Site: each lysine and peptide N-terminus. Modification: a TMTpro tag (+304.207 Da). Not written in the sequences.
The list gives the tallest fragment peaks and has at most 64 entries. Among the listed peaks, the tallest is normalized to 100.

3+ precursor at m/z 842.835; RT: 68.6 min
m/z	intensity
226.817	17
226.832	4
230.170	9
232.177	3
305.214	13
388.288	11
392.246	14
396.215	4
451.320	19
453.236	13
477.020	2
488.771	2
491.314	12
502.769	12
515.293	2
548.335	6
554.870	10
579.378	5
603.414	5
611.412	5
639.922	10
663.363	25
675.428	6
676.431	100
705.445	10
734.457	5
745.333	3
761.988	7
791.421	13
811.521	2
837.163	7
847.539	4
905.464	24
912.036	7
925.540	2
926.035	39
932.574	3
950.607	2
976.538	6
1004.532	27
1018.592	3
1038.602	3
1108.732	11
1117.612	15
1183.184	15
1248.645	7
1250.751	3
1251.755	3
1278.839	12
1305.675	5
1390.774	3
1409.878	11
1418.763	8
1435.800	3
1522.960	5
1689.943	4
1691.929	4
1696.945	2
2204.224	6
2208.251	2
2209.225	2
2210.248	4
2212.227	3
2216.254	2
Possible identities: {"SVGDQNVIMGLKPQK": "75%", "SVGDQNVIMGIKPQK": "25%"}
Neutral mass: 2525.483 Da
Interpreted peaks (top candidate): {"305.21": "cleaved tag", "392.25": "b1", "451.32": "y1", "491.31": "b2", "548.34": "b3", "554.87": "y4^2", "579.38": "y2", "603.41": "internal GLK", "611.41": "y5^2", "639.92": "y6^2", "663.36": "b4", "676.43": "y3", "705.45": "y7^2", "734.46": "internal MGLK", "761.99": "y8^2", "791.42": "b5", "811.52": "y9^2", "837.16": "prec-NH3^3", "905.46": "b6", "926.04": "b12^2", "932.57": "y11^2", "976.54": "a7", "1004.53": "b7", "1018.59": "y13^2", "1108.73": "y4", "1117.61": "b8", "1248.65": "b9", "1278.84": "y6", "1305.68": "b10", "1390.77": "a11", "1409.88": "y7", "1418.76": "b11", "1522.96": "y8"}

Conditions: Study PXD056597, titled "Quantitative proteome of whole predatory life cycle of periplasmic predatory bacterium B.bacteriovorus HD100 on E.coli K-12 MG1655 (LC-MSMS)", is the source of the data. Origin (species): Bdellovibrio bacteriovorus HD100. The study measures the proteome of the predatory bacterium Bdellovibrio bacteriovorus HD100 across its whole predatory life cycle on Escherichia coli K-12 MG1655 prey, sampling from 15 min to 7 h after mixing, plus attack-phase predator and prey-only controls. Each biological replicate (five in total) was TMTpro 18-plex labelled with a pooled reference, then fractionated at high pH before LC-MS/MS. Recorded for this sample: strain: HD100 and K-12 MG1655; material: cell pellet; genotype: wild type; medium: Ca/HEPES buffer. The protease used was trypsin. The spectra were recorded on Orbitrap Fusion Lumos.